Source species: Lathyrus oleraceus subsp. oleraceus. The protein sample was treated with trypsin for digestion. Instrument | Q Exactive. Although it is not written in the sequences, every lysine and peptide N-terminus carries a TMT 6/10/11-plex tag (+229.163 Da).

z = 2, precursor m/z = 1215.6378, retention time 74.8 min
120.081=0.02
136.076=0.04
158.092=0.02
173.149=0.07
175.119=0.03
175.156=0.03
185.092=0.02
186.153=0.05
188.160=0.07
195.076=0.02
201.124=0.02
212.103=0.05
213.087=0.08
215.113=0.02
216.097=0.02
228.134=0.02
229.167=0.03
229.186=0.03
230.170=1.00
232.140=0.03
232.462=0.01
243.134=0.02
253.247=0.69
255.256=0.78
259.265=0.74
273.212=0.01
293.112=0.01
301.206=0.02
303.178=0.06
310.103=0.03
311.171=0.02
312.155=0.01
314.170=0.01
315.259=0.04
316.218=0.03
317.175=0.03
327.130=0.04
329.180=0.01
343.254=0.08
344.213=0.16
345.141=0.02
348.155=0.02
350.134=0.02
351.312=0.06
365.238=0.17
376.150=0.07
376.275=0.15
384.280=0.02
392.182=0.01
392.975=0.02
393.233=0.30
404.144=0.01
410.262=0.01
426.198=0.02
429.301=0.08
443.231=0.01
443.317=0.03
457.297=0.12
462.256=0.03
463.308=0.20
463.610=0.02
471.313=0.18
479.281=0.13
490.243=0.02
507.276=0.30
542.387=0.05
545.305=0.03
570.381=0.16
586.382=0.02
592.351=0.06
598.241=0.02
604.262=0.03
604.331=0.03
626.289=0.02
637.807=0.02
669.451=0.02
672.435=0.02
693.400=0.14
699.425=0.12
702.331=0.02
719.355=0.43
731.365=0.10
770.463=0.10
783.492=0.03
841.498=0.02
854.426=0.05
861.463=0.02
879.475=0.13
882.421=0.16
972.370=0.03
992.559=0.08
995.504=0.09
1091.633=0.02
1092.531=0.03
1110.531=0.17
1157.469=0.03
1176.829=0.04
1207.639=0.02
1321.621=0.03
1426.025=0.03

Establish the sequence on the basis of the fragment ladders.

With m/z 1215.6378 and charge 2+, the precursor has a neutral mass of 2429.261 Da.

y series from the C-terminal end, starting value H2O + H+ (19.018):
y1 376.275: +357.257 = K(+229.16)
y2 463.308: +87.033 = S
y3 592.351: +129.043 = E
y4 693.400: +101.049 = T
y5 879.475: +186.075 = W
y6 992.559: +113.084 = L/I
y7 1091.633: +99.074 = V
Step from the final y ion to the whole peptide (MH+): 1338.64 = an unread stretch

b-ion series, N-terminus onward, starting at 1.007 (a proton):
b1 393.233: +392.226 = Y with the terminal +229.16
b2 507.276: +114.043 = N
b3 604.331: +97.055 = P
b4 719.355: +115.024 = D
b5 882.421: +163.066 = Y
b6 995.504: +113.083 = L/I
b7 1110.531: +115.027 = D

Given the precursor mass, the b ion at 1110.531 and the y ion at 1091.633 break bonds that are 229.11 apart: a gap (could be Q + T, in either order)

From these steps alone: YNPDYLD[229.11 Da]VLWTESK. Mass does not tell L from I, so L stands for either.

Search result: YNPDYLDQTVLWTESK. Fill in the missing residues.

The gap of 229.11 is QT, calculated 229.106.
The peptide's calculated mass is 2429.252 Da.

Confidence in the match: 0.99
Peaks accounted for: 136.08 is imm. Y; 230.17 is intact tag; 311.17 is int. QTV-H2O; 327.13 is int. NPD; 329.18 is int. QTV; 345.14 is int. DQT; 365.24 is a1+; 376.15 is int. PDY; 376.28 is y1+; 392.18 is int. DYL; 393.23 is b1+; 463.31 is y2+; 479.28 is a2+; 507.28 is b2+; 592.35 is y3+; 604.26 is int. PDYLD; 604.33 is b3+; 693.40 is y4+; 702.33 is b4-NH3+; 719.36 is b4+; 854.43 is a5+; 861.46 is y5-H2O+; 879.48 is y5+; 882.42 is b5+; 992.56 is y6+; 995.50 is b6+; 1091.63 is y7+; 1092.53 is b7-H2O+; 1110.53 is b7+; 1321.62 is b9-H2O+